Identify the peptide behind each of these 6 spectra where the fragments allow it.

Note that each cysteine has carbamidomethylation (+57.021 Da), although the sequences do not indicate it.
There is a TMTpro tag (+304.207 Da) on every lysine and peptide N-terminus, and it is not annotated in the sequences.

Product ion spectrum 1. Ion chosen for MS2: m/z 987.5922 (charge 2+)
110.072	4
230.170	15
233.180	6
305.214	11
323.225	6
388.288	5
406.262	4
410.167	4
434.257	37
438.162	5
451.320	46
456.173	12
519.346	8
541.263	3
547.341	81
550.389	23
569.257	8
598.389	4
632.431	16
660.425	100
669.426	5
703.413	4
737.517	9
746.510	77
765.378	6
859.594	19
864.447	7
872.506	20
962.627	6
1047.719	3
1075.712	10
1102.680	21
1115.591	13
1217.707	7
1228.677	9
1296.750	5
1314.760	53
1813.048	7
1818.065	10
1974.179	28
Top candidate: ELIPN[Deamidated]GADIPVVK - very high
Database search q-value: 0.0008; Source protein: HECT-type E3 ubiquitin transferase (LOC103055317, A0A9F2R4T3); Taxon: Python bivittatus
Peak annotations: intact tag = 305.21, a1 = 406.26, b1 = 434.26, y1 = 451.32, internal PN[Deamidated]GAD = 456.17, a2 = 519.35, b2 = 547.34, y2 = 550.39, internal PN[Deamidated]GADI = 569.26, a3 = 632.43, b3 = 660.43, y4 = 746.51, y5 = 859.59, b5 = 872.51, y8 = 1102.68, b8 = 1115.59, y9 = 1217.71, b9 = 1228.68, y10-H2O = 1296.75, y10 = 1314.76, precursor = 1974.18

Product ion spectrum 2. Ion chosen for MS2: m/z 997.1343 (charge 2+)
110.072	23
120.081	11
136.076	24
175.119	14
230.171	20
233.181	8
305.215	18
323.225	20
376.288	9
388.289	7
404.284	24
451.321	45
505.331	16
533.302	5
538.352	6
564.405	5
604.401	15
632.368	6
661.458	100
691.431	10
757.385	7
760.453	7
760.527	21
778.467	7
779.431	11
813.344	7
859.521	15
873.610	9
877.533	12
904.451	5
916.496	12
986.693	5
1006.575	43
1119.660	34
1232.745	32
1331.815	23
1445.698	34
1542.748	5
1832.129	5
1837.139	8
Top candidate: VTVSSVEIIVPLK with an M+1 precursor - very high
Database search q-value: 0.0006; Source protein: Titin (TTN, A0A9F5I8Y1); Taxon: Python bivittatus
Peak annotations: intact tag = 305.22, a1 = 376.29, b1 = 404.28, y1 = 451.32, b2 = 505.33, y2 = 564.41, b3 = 604.40, y3 = 661.46, b4 = 691.43, b5-H2O = 760.45, y4 = 760.53, b5 = 778.47, b6-H2O = 859.52, y5 = 873.61, b6 = 877.53, y6 = 986.69, b7 = 1006.58, b8 = 1119.66, b9 = 1232.75, b10 = 1331.82

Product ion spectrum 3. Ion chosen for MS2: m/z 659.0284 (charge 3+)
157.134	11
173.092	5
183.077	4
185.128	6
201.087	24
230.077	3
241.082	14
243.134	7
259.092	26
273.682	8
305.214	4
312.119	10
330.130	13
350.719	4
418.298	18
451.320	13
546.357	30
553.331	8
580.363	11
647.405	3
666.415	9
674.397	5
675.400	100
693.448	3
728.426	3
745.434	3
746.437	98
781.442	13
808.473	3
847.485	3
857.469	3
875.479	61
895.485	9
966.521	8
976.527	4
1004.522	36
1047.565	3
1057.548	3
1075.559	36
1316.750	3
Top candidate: TFLDNAAEDLEK with an M+1 precursor - high
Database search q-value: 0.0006; Source protein: Ryanodine receptor 2 (RYR2, A0A9F5IKN2); Taxon: Python bivittatus
Peak annotations: intact tag = 305.21, y1 = 451.32, b2 = 553.33, y2 = 580.36, b3 = 666.42, y3 = 693.45, b4 = 781.44, y4 = 808.47, b5 = 895.49, b6 = 966.52

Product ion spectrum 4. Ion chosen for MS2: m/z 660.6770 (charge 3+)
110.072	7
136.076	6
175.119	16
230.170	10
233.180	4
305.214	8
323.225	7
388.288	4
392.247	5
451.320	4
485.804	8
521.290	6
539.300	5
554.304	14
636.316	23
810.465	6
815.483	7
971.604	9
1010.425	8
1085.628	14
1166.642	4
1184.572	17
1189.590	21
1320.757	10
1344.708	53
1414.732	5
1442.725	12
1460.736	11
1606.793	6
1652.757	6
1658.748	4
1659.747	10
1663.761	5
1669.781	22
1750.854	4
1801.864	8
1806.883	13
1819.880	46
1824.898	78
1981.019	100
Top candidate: SEN[Deamidated]GSDDKYVTR - very high
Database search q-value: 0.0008; Source protein: Multimerin-1 (MMRN1, A0A9F2R7H8); Taxon: Python bivittatus
Peak annotations: Y immonium = 136.08, y1 = 175.12, intact tag = 305.21, b1 = 392.25, y5²⁺ = 485.80, b2 = 521.29, b3 = 636.32, internal DKYV = 810.47, b7 = 1010.43, y6 = 1085.63, y9 = 1344.71, a8 = 1414.73, b8 = 1442.73

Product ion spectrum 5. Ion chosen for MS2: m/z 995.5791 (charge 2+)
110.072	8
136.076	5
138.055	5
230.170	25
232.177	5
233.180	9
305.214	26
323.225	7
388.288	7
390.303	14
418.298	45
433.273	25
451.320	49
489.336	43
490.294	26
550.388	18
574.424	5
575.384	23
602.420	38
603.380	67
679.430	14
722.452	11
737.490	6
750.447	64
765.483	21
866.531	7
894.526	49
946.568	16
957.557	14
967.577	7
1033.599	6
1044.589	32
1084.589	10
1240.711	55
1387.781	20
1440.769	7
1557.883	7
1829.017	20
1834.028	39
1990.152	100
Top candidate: no peptide assigned

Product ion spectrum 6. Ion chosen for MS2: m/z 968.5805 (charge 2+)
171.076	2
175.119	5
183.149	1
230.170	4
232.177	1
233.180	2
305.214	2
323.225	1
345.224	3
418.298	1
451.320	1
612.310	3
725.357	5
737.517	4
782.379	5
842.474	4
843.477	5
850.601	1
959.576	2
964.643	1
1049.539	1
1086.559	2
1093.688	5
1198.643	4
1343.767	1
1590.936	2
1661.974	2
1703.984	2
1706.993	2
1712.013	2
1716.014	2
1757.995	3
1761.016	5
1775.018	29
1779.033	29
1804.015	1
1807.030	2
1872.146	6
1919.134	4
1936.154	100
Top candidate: KLNEPLSAEAVR with an M+1 precursor - high
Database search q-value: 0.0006; Source protein: N-lysine methyltransferase SMYD2 (SMYD2, A0A9F2R8V8); Taxon: Python bivittatus
Peak annotations: y1 = 175.12, intact tag = 305.21, y3 = 345.22, b1 = 737.52, y8 = 842.47, y8 isotope = 843.48, b2 = 850.60, precursor-NH3²⁺ = 959.58, b3 = 964.64, b4 = 1093.69, y11 = 1198.64, b9 = 1590.94, b10 = 1661.97

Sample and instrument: The sample analysed here came from Python bivittatus. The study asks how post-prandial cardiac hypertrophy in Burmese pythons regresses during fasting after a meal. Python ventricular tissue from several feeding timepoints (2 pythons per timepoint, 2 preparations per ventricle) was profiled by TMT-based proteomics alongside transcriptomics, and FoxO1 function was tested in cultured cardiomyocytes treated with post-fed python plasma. For digestion, trypsin was used. Data were collected on Q Exactive HF-X. Multiply charged fragments may be listed at their singly charged m/z, since the data were charge-deconvoluted.